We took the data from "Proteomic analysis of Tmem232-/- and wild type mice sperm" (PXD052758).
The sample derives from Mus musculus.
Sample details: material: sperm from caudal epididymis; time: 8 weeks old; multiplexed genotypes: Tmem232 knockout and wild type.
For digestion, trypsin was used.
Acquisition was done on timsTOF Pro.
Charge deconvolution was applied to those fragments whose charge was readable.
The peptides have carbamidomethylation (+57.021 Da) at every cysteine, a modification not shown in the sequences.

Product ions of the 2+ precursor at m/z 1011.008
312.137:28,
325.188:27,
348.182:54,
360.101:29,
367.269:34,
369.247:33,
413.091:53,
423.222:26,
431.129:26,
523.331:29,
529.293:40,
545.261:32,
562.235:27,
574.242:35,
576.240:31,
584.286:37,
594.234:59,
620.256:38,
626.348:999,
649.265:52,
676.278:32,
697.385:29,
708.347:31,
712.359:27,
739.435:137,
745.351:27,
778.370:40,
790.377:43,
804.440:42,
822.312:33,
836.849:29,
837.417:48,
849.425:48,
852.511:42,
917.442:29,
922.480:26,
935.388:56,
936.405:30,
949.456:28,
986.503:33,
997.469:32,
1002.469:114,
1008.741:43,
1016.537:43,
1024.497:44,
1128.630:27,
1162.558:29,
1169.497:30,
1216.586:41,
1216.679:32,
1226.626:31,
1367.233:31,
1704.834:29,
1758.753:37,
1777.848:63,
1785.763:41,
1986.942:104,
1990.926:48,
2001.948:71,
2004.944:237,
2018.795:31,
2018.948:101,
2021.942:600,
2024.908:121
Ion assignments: int. LPPD 423.222, y5 529.293, y6 626.348, y7 739.435, b7 778.370, y15++ 837.417, y8 852.511, y10 1128.630, b10 1169.497, y11-NH3 1226.626, b15 1704.834
Match: ALYLSDN[Deamidated]DFEILPPDIGK
Confidence: highly likely, 85%
Other contenders: none of these (less likely, 15%)
Mods: deamidation on N7 | Elemental formula: C93H141N19O31 | Intensity explained: 32% | Bond coverage: 8 of 17 | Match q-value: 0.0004 | Species: Mus musculus | Measured neutral mass: 2020.001 Da | Residues whose order the peaks leave open: A1-Y3, L4-N7, F9-E10, P14-D15, I16-K18